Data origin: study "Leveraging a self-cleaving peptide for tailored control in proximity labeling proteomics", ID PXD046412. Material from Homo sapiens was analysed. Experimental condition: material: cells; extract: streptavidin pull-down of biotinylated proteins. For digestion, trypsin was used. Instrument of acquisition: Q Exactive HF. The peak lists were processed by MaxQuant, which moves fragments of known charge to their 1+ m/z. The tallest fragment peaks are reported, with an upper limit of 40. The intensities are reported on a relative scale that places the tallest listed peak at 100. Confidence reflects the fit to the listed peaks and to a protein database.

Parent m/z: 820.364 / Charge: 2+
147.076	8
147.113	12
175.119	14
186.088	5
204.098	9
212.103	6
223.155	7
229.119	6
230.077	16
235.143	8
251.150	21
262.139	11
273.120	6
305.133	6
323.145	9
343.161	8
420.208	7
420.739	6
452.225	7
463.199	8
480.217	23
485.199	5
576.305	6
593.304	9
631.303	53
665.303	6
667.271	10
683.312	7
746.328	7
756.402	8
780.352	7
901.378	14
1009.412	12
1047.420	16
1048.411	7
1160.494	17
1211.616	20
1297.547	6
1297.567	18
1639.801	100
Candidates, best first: {"NDIHLDADDPNSADK": "99%"}
Elemental formula: C66H102N20O29
Theoretical neutral mass: 1638.7122 Da
Intensity explained: 52%
Cleavages seen: 9 of 14
Source protein: Protein SCAF11 (SCAF11, Q99590)
Measured neutral mass: 1638.713 Da
Explained peaks: 147.11 [y1+], 262.14 [y2+], 420.21 [y4+], 631.30 [y6+], 746.33 [y7+], 1047.42 [y10+], 1160.49 [y11+], 1297.57 [y12+], 230.08 [b2+], 343.16 [b3+], 480.22 [b4+], 593.30 [b5+], 1009.41 [b9+], 463.20 [b4-NH3+], 452.23 [a4+], 212.10 [internal PN], 223.16 [internal IH-CO], 229.12 [internal DI], 251.15 [internal IH], 273.12 [internal NSA], 485.20 [internal PNSAD]